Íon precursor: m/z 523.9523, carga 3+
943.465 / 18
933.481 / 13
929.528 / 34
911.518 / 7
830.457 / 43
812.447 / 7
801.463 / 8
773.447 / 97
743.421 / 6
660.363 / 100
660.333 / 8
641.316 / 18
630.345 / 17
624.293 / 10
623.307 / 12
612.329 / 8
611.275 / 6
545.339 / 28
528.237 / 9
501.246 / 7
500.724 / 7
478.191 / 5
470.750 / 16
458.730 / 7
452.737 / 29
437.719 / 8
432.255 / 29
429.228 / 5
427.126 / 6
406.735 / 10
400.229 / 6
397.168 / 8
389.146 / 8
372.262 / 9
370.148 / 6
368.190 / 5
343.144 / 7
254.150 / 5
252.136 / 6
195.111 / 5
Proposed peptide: GGQGEVIVSIEEKPK - probable
PTMs: none
Bonds covered: 6 of 14
Order not fixed by the main ion series: G1-V6, K13-K15
Fragment annotation:
  372.26 y_3
  406.74 y_7-H2O++
  528.24 b_6
  612.33 y_5-H2O
  623.31 b_7-H2O
  624.29 b_7-NH3
  630.35 y_5
  641.32 b_7
  743.42 y_6
  812.45 y_7-H2O
  830.46 y_7
  911.52 y_8-H2O
  929.53 y_8
Probable co-eluting peptide: NC[Carbamidomethyl]IDITGVR, charge 2, m/z 524.26; its peaks: y_4 432.26, y_5 545.34, y_6 660.36, y_7 773.45, y_8 933.48

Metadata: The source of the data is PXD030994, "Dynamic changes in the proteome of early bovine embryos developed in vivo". The sample was sourced from Bos taurus. Recorded for this sample: strain: Holstein (donor dams); material: pooled embryos; setting: developed in vivo; time: 8-12 cell stage. Digestion of the proteins employed trypsin. The spectra were recorded on timsTOF Pro.